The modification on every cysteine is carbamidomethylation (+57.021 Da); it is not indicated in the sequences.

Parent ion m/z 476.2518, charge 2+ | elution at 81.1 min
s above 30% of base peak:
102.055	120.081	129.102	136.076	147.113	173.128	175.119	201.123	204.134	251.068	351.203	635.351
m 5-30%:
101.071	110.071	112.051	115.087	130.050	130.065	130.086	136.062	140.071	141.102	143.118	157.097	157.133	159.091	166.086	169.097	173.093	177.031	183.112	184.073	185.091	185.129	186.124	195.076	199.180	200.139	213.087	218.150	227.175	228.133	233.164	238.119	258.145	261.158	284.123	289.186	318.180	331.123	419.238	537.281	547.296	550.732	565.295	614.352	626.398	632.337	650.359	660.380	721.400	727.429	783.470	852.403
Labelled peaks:
a1 102.055
immonium F 120.081
y1-H2O 129.102
y1-NH3 130.086
y1 147.113
immonium W 159.091
y2-H2O 186.124
y2 204.134
b2-H2O 213.087
b3-H2O 284.123
y3 351.203
y4 537.281
y5 650.359
y6 721.400
Ranking:
* ETALWFGK: secure, 99%
PTMs: none; Explained intensity: 36%; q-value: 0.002; From protein: nucleoside-diphosphate kinase (D9Q98_003728, A0A9D4TT98); Measured neutral mass: 950.489 Da; Order not shown by the fragments: E1-T2

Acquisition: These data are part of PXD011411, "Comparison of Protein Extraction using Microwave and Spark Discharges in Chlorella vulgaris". The origin of the sample is Chlorella vulgaris. Sample conditions: material: whole cells; treatment: spark discharge; extract: pellet; time: directly processed. Protein cleavage by trypsin. Note that the data were acquired on Q Exactive with HCD fragmentation.